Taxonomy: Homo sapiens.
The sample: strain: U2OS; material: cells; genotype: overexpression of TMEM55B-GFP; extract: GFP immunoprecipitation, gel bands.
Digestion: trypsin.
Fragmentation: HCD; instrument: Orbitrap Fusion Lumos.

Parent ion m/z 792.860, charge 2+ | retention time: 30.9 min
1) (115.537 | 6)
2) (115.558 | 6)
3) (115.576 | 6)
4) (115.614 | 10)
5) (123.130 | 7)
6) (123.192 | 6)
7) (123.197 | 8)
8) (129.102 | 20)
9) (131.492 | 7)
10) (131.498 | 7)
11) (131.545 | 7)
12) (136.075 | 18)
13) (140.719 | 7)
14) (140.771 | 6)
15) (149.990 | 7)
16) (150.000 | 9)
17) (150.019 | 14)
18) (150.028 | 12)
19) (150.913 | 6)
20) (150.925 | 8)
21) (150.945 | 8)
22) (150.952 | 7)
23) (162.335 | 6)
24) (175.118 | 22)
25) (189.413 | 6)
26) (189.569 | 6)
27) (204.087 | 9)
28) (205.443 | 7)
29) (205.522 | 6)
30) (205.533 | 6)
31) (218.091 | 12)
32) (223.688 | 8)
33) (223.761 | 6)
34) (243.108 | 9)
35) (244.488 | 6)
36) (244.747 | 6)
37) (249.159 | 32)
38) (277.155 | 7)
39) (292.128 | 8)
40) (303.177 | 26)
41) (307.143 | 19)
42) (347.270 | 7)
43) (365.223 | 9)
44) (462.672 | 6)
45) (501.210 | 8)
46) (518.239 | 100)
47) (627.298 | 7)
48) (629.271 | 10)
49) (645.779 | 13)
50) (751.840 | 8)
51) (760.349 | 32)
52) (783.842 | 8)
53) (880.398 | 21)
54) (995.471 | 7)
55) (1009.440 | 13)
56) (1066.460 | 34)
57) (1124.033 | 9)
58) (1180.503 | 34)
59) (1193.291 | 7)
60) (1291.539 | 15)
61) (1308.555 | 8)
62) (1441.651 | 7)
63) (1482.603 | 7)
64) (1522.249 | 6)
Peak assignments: y2 (307.143) | y4 (518.239) | y7 (880.398) | y8 (1009.440) | y9 (1066.460) | y10 (1180.503) | y11 (1308.555) | b2 (277.155) | y1-H2O (129.102) | y4-NH3 (501.210) | y5-NH3 (629.271) | y11-NH3 (1291.539) | y11-H2O++ (645.779) | a2 (249.159) | QN internal (243.108) | YQ internal (292.128) | Y immonium (136.075)
Best match: IYQNGESFQPNC[Carbamidomethyl]K
Confidence in the match: confident
Share of listed intensity explained: 47% | Cleavages seen: 7 of 12 | Order not shown by the fragments: I1-Y2, S7-Q9, P10-N11, C12-K13